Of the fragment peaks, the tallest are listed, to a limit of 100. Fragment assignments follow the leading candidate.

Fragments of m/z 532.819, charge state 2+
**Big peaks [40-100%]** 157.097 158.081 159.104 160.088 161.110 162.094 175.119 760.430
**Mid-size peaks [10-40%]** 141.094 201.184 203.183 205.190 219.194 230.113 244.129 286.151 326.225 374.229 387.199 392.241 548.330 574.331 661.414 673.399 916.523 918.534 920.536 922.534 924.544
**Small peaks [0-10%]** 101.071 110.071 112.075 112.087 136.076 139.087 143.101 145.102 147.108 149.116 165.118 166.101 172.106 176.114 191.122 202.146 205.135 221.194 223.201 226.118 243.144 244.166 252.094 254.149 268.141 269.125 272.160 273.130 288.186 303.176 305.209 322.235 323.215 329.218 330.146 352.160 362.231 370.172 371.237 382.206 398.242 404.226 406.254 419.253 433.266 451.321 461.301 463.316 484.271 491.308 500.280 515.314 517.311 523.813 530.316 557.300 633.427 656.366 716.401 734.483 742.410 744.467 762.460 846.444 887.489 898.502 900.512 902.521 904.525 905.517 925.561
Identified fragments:
175.119	y1
303.176	y2
404.226	y3
517.311	y4
574.331	y5
673.399	y6
392.241	b1
491.308	b2
548.330	b3
661.414	b4
762.460	b5
286.151	y2-NH3
387.199	y3-NH3
500.280	y4-NH3
557.300	y5-NH3
656.366	y6-NH3
530.316	b3-H2O
744.467	b5-H2O
463.316	a2
523.813	parent-H2O(2+)
254.149	internal GLT-H2O
272.160	internal GLT
101.071	imm(Q)
112.087	imm(R-NH3)
305.209	cleaved tag
Peptide: [iTRAQ8plex]-SVGLTQR
Confidence in the match: 0.99
Modified residues: an iTRAQ 8-plex tag on the N-terminus
Theoretical neutral mass: 1063.6293 Da
Share of listed intensity explained: 23%
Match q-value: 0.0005
Protein match: Uncharacterized protein (PHATR_44124, B5Y5F1)
Location: 2-8
Protein's organism: Phaeodactylum tricornutum
Precursor neutral mass: 1063.623 Da
Order not fixed by the main ion series: none

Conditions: The sample is from Phaeodactylum tricornutum. Sample conditions: material: cells. Cleaved with trypsin. The data come from LTQ Orbitrap Velos.